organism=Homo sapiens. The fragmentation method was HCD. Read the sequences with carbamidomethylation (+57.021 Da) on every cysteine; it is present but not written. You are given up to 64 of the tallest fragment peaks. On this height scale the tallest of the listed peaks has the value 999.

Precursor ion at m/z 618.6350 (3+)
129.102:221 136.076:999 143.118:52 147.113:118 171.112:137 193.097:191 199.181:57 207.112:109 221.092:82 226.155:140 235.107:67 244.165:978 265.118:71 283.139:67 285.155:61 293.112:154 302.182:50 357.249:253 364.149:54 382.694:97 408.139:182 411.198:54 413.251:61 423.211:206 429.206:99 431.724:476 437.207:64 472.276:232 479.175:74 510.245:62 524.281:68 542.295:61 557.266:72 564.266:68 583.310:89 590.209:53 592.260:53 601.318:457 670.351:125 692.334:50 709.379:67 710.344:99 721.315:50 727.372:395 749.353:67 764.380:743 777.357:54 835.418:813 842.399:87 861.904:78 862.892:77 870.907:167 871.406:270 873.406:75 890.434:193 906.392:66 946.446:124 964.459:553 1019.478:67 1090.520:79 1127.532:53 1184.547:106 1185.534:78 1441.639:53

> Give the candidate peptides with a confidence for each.
LGNKEQGYEAYEDLPK
How sure: very strong, 99%

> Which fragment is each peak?
m/z 147.113: y1+
m/z 244.165: y2+
m/z 357.249: y3+
m/z 472.276: y4+
m/z 601.318: y5+
m/z 764.380: y6+
m/z 382.694: y6++
m/z 835.418: y7+
m/z 964.459: y8+
m/z 1127.532: y9+
m/z 564.266: y9++
m/z 1184.547: y10+
m/z 1441.639: y12+
m/z 842.399: y14++
m/z 870.907: y15++
m/z 171.112: b2+
m/z 285.155: b3+
m/z 413.251: b4+
m/z 542.295: b5+
m/z 670.351: b6+
m/z 727.372: b7+
m/z 890.434: b8+
m/z 1019.478: b9+
m/z 510.245: b9++
m/z 1090.520: b10+
m/z 129.102: y1-H2O+
m/z 226.155: y2-H2O+
m/z 583.310: y5-H2O+
m/z 946.446: y8-H2O+
m/z 861.904: y15-H2O++
m/z 524.281: b5-H2O+
m/z 710.344: b7-NH3+
m/z 873.406: b8-NH3+
m/z 437.207: b8-NH3++
m/z 143.118: a2+
m/z 193.097: internal GY-CO
m/z 207.112: internal AY-CO
m/z 221.092: internal GY
m/z 235.107: internal AY
m/z 265.118: internal YE-CO
m/z 293.112: internal YE
m/z 364.149: internal YEA
m/z 408.139: internal YED
m/z 429.206: internal GNKE
m/z 479.175: internal AYED
m/z 136.076: Y immonium
m/z 871.406: y15++ iso1

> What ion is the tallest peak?
For m/z 136.076, the assignment is Y immonium: the immonium ion of tyrosine.